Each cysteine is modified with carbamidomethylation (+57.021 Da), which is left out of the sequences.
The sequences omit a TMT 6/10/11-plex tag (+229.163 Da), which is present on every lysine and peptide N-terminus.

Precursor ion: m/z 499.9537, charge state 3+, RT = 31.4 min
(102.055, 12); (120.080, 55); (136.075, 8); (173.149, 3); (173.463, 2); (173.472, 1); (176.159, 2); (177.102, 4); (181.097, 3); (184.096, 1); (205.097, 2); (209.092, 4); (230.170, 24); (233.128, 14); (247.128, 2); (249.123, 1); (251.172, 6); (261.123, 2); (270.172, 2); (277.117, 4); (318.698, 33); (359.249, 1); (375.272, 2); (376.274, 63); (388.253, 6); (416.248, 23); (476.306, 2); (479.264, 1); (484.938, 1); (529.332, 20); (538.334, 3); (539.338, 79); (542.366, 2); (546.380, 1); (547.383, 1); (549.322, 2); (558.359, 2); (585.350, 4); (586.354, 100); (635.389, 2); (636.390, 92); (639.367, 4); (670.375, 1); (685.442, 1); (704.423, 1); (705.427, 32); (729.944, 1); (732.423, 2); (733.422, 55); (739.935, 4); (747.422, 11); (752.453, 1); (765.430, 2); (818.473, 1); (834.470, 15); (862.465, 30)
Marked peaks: 586.354 b3+, 636.390 y3+, 539.338 y2+, 376.274 y1+, 733.422 b4+, 120.080 Imm-F, 318.698 y3++, 705.427 a4+, 862.465 b5+, 230.170 intact tag, 416.248 b1+, 529.332 b2+, 834.470 a5+, 233.128 int PY-CO, 102.055 Imm-E, 747.422 y4-H2O+, 136.075 Imm-Y, 388.253 a1+, 177.102 int GF-CO, 277.117 int FE, 261.123 int PY, 270.172 y2++, 765.430 y4+, 205.097 int GF, 558.359 a3+, 359.249 y1-NH3+, 249.123 int FE-CO
Top candidate: WLGFEPYK
Estimated confidence: high
Not ruled out: -
PTMs: only the fixed ones
Precursor mass error: -2.7 ppm
Share of listed intensity explained: 92%
Cleavages seen: 7 of 7
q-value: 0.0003
Protein: glutamine--tRNA ligase (CTHT_0030930, G0S470)
Measured neutral mass: 1496.839 Da

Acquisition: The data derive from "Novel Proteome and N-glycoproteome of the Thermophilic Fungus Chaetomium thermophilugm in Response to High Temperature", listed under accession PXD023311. This sample is of Thermochaetoides thermophila origin. Experimental condition: strain: CGMCC 3.17990; material: mycelium; medium: CCM medium; time: 3 days growth; temperature: 30, 50 and 55 °C mixed in one TMT set; fraction: 1. The protein sample was treated with trypsin for digestion. Instrument = Q Exactive Plus; fragmentation = HCD.